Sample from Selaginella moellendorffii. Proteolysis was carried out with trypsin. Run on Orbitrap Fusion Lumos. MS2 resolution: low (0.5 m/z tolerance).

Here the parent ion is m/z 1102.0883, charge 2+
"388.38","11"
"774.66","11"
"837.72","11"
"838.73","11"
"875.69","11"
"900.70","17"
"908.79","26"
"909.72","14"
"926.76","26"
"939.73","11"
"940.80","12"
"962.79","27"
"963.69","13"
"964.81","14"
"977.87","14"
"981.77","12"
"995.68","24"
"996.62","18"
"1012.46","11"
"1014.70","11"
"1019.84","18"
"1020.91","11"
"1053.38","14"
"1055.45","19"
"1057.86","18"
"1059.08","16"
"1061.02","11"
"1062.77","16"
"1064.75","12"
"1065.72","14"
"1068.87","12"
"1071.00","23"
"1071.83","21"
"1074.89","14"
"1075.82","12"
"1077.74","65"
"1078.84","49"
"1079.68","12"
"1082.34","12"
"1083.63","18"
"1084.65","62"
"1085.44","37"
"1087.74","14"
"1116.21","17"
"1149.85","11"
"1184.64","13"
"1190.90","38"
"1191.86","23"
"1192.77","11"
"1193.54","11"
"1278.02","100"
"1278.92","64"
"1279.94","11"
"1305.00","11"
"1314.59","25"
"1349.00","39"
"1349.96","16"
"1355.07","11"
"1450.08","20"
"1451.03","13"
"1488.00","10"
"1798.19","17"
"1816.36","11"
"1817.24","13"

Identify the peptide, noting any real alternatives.
ILVLDEATASIDSTTDAVLQK (0.99)

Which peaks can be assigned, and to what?
ion	m/z
y3	388.38
y7	774.66
y8	875.69
y9	962.79
y10	1077.74
y11	1190.90
y12	1278.02
y13	1349.00
y14	1450.08
y18 2+	939.73
b9	926.76
b8-H2O	837.72
b9-H2O	908.79
b18-H2O	1798.19
b9-H2O iso1	909.72
y9 iso1	963.69
y10 iso1	1078.84
y11 iso1	1191.86
y12 iso1	1278.92
y13 iso1	1349.96
y14 iso1	1451.03

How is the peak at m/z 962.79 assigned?
At m/z 962.79 the ion is y9, which denotes the last 9 residues (STTDAVLQK), charge 1+.

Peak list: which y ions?
y3, y7, y8, y9, y10, y11, y12, y13, y14 and y18.

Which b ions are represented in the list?
b9.

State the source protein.
Uncharacterized protein (SELMODRAFT_171554, D8RHB3), residues 1273 to 1293 (other genes whose proteins hold it: 1).